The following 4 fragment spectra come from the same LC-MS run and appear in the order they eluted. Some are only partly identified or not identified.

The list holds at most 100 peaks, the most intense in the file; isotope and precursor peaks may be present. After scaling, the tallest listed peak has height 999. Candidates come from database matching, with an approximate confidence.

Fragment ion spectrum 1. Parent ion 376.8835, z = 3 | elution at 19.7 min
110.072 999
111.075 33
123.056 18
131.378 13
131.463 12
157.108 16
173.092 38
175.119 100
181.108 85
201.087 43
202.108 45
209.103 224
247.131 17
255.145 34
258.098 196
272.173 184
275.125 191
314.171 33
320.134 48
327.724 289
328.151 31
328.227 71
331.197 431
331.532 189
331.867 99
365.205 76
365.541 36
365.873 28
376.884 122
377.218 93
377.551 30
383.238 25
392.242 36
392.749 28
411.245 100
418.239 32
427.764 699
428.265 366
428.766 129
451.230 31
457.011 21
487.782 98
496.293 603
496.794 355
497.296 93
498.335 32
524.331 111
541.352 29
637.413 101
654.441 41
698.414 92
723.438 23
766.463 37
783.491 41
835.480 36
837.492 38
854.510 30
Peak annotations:
y1 175.119
y2 272.173
y4 541.352
y5 654.441
y5²⁺ 327.724
y6²⁺ 392.242
y7²⁺ 427.764
y8²⁺ 496.293
y8³⁺ 331.197
b2 275.125
y1-H2O 157.108
y2-NH3 255.145
y3-NH3 411.245
y4-NH3 524.331
y5-NH3 637.413
y6-NH3 766.463
y6-H2O²⁺ 383.238
y7-NH3 837.492
y8-NH3²⁺ 487.782
b3-H2O 328.151
a2 247.131
precursor³⁺ 376.884
int. AE-CO 173.092
int. HA-CO 181.108
int. AE 201.087
int. HA 209.103
int. AEL 314.171
int. HAEL 451.230
immonium H 110.072
immonium H isotope 111.075
y5²⁺ isotope 328.227
y8³⁺ isotope 331.532
y8³⁺ 2nd isotope 331.867
precursor³⁺ isotope 377.218
precursor³⁺ 2nd isotope 377.551
y7²⁺ isotope 428.265
y7²⁺ 2nd isotope 428.766
y8²⁺ isotope 496.794
y8²⁺ 2nd isotope 497.296
Rank 1: HHAELLRPR
Posterior probability: 0.99
Precursor mass error: -2.2 ppm | Bond coverage: 7 of 8

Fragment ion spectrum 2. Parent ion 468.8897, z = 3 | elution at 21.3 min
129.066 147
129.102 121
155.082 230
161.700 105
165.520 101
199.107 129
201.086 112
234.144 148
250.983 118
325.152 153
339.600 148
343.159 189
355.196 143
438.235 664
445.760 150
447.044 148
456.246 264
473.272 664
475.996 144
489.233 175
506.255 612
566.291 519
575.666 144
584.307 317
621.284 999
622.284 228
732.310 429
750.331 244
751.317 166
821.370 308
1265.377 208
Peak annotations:
y2 234.144
y5 506.255
y6 621.284
y7 750.331
y8 821.370
b2 199.107
b4 343.159
b5 456.246
b6 584.307
y1-H2O 129.102
y5-NH3 489.233
y7-H2O 732.310
b4-H2O 325.152
b5-H2O 438.235
b6-H2O 566.291
int. PG 155.082
int. AE 201.086
int. PGSL 355.196
y6 isotope 622.284
Rank 1: TPGSLQAEDSNASK
Posterior probability: 0.99
Precursor mass error: -4.0 ppm | Bond coverage: 8 of 13

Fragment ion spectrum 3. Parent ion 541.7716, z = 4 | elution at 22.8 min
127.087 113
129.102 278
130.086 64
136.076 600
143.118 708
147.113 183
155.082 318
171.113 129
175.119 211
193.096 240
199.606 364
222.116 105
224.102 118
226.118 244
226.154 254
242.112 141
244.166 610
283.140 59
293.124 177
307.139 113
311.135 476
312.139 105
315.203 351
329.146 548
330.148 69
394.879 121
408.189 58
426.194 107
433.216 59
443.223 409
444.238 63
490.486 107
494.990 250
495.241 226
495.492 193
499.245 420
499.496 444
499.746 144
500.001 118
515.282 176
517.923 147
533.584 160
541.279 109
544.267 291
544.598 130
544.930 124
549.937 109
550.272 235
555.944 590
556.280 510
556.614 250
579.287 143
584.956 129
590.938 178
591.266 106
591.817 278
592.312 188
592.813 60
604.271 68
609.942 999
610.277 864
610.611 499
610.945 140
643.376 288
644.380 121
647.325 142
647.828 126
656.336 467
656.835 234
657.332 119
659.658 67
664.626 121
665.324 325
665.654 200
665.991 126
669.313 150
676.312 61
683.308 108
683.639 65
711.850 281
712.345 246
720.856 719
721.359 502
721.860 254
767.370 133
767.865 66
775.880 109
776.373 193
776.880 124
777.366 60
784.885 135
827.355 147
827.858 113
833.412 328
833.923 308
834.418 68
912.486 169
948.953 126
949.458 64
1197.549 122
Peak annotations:
y1 147.113
y2 244.166
y3 315.203
y5 515.282
y6 643.376
y9 912.486
y11²⁺ 591.817
y11³⁺ 394.879
y12²⁺ 656.336
y13²⁺ 720.856
y14²⁺ 784.885
y15²⁺ 833.412
y15³⁺ 555.944
y16³⁺ 584.956
y18²⁺ 948.953
y19³⁺ 665.324
y19⁴⁺ 499.245
b2 171.113
y1-H2O 129.102
y1-NH3 130.086
y2-H2O 226.154
y12-H2O²⁺ 647.325
y13-H2O²⁺ 711.850
y14-H2O²⁺ 775.880
y14-NH3²⁺ 776.373
a2 143.118
int. PG-CO 127.087
int. PG 155.082
int. PGS-H2O 224.102
int. PQ 226.118
int. PGS 242.112
int. PGSS 329.146
int. PGSS isotope 330.148
y19⁴⁺ isotope 499.496
y19⁴⁺ 2nd isotope 499.746
y19⁴⁺ 3rd isotope 500.001
y15³⁺ isotope 556.280
y15³⁺ 2nd isotope 556.614
y6 isotope 644.380
y12-H2O²⁺ isotope 647.828
y12²⁺ isotope 656.835
y12²⁺ 2nd isotope 657.332
y19³⁺ isotope 665.654
y19³⁺ 2nd isotope 665.991
y13-H2O²⁺ isotope 712.345
y13²⁺ isotope 721.359
y13²⁺ 2nd isotope 721.860
y14-NH3²⁺ isotope 776.880
y18²⁺ isotope 949.458
Rank 1: GLPGSSPQQ[Deamidated]ENRPGDKAEAPK
Posterior probability: 0.75
Runners-up: GLPGSSPQ[Deamidated]QENRPGDKAEAPK [0.25]
Same sequence; the site is what is uncertain.

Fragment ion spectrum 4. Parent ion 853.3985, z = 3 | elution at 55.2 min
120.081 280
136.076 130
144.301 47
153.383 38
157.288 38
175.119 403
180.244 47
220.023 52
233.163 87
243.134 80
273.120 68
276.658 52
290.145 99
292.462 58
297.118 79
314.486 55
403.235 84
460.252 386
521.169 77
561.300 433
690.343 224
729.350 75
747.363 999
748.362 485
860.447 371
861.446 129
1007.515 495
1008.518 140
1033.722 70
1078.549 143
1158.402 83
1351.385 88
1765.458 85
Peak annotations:
y1 175.119
y2 290.145
y4 460.252
y5 561.300
y6 690.343
y7 747.363
y8 860.447
y9 1007.515
y10 1078.549
y2-NH3 273.120
y7-H2O 729.350
int. LE 243.134
immonium F 120.081
immonium Y 136.076
y7 isotope 748.362
y8 isotope 861.446
y9 isotope 1008.518
Rank 1: YSDAGSSWAGALEGQAFLGETGLDR
Posterior probability: 0.90
Precursor mass error: +0.6 ppm | Bond coverage: 9 of 24

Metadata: Organism: Homo sapiens. The protease used was trypsin. Fragmented using HCD.